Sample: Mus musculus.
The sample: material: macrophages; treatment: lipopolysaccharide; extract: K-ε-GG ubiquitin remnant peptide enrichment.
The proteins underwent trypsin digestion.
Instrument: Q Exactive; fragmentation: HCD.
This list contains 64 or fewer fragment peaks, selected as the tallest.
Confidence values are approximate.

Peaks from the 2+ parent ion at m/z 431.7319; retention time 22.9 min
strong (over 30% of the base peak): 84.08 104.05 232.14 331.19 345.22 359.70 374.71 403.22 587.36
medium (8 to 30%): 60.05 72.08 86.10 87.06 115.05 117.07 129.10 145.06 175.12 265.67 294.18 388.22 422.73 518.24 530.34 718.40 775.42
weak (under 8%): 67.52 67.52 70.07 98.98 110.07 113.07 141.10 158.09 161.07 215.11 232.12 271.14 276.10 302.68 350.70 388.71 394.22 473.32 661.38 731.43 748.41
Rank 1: SGMK(+114.04)IGR
Probability: 99%
Elemental formula: C34H63N13O11S; Monoisotopic mass: 861.4491 Da; Precursor mass error: +0.2 ppm; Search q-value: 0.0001; Source protein: Small ribosomal subunit protein uS11 (Rps14, P62264); Precursor neutral mass: 861.449 Da
Peak assignments: 345.22 is y3 | 104.05 is imm(M) | 587.36 is y4 | 232.14 is y2 | 359.70 is y5²⁺ | 145.06 is b2 | 60.05 is a1 | 718.40 is y5 | 388.22 is y6²⁺ | 175.12 is y1 | 117.07 is a2 | 294.18 is y4²⁺ | 86.10 is imm(L/I) | 518.24 is b4 | 422.73 is precursor-H2O²⁺ | 775.42 is y6 | 215.11 is y2-NH3 | 276.10 is b3 | 158.09 is y1-NH3